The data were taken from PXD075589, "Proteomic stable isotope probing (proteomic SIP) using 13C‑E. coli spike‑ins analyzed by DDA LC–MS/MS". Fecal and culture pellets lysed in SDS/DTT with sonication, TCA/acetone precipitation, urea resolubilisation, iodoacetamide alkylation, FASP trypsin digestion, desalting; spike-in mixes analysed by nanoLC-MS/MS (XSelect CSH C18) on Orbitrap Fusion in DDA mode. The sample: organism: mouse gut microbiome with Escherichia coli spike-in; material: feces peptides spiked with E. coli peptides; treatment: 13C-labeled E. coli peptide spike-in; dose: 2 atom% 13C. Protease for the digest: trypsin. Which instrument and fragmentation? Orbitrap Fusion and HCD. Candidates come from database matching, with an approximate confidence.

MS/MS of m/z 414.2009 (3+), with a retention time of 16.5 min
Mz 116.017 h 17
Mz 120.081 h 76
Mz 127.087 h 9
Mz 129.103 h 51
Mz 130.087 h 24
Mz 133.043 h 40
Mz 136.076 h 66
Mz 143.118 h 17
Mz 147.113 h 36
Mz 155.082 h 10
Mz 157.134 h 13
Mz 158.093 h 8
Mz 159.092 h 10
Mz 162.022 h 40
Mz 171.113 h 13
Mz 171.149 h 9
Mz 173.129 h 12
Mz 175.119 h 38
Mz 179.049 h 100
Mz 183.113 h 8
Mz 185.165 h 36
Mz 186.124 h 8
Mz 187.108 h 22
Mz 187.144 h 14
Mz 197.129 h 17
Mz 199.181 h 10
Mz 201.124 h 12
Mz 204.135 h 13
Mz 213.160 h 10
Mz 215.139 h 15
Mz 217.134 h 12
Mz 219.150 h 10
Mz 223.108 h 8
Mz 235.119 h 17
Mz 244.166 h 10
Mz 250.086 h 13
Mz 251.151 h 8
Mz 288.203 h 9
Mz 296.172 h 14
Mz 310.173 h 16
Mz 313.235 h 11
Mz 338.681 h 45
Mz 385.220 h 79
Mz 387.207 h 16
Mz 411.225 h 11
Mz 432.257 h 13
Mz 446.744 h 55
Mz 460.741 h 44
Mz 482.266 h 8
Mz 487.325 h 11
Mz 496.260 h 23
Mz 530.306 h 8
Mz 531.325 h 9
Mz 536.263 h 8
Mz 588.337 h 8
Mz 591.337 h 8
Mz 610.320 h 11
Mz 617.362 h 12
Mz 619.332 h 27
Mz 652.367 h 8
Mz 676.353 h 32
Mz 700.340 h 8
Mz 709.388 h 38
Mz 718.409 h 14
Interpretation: IRDPHGPFAAC[Carbamidomethyl]
Match probability: 0.99
Modified residues: carbamidomethylation on C11
Intensity explained: 39%
Bonds covered: 7 of 10
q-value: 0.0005
Measured neutral mass: 1239.581 Da
Marked peaks: 120.081 imm(F), 127.087 b(2)-NH3++, 133.043 imm(C(cam)), 179.049 y(1), 250.086 y(2), 310.173 b(5)++, 338.681 b(6)++, 385.220 b(3), 387.207 b(7)++, 460.741 b(8)++, 496.260 b(9)++, 536.263 PHGPF internal, 591.337 a(5), 619.332 b(5), 676.353 b(6)